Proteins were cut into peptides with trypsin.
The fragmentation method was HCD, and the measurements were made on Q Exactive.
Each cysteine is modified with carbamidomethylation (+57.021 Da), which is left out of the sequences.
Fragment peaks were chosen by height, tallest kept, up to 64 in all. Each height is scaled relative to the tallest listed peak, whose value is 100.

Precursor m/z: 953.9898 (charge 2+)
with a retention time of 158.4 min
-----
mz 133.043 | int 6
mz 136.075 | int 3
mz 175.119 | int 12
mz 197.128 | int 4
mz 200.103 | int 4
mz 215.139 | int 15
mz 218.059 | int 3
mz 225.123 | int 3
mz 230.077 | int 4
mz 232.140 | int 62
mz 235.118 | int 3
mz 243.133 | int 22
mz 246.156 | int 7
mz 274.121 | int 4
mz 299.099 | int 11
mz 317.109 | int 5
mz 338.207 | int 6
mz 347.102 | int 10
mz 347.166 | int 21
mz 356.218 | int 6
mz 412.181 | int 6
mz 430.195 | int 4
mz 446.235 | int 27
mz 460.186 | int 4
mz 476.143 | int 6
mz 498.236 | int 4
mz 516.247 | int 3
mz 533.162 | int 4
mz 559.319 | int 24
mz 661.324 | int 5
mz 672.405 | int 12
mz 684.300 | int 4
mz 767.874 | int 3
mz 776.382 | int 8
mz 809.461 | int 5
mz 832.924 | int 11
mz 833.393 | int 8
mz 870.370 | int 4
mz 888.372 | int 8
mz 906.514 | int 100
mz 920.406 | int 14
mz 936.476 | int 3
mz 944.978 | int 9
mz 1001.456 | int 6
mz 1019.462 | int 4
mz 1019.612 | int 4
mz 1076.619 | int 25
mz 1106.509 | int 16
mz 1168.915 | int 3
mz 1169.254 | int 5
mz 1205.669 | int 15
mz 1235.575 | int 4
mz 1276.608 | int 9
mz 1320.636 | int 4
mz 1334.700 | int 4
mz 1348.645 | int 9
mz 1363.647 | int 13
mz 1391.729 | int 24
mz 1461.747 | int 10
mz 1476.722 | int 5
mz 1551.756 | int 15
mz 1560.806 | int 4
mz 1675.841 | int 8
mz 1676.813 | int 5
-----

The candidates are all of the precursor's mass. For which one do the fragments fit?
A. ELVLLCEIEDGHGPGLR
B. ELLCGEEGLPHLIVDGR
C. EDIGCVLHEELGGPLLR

Candidate B: ELLCGEEGLPHLIVDGR. Compare the matched b and y ions: 3 for A, 25 for B and 1 for C.

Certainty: confident
Fragment assignments: 133.043 = Imm-C(cam) | 175.119 = y1+ | 215.139 = a2+ | 218.059 = internal CG | 225.123 = b2-H2O+ | 232.140 = y2+ | 235.118 = internal PH | 243.133 = b2+ | 274.121 = internal LC | 338.207 = b3-H2O+ | 347.102 = internal CGE | 347.166 = y3+ | 356.218 = b3+ | 446.235 = y4+ | 460.186 = internal LCGE | 476.143 = internal CGEE | 498.236 = b4-H2O+ | 516.247 = b4+ | 559.319 = y5+ | 672.405 = y6+ | 684.300 = b6-H2O+ | 767.874 = y14-NH3++ | 776.382 = y14++ | 809.461 = y7+ | 832.924 = y15++ | 870.370 = b8-H2O+ | 888.372 = b8+ | 906.514 = y8+ | 944.978 = p-H2O++ | 1001.456 = b9+ | 1076.619 = y10+ | 1205.669 = y11+ | 1235.575 = b11+ | 1334.700 = y12+ | 1348.645 = b12+ | 1391.729 = y13+ | 1461.747 = b13+ | 1551.756 = y14+ | 1560.806 = b14+ | 1675.841 = b15+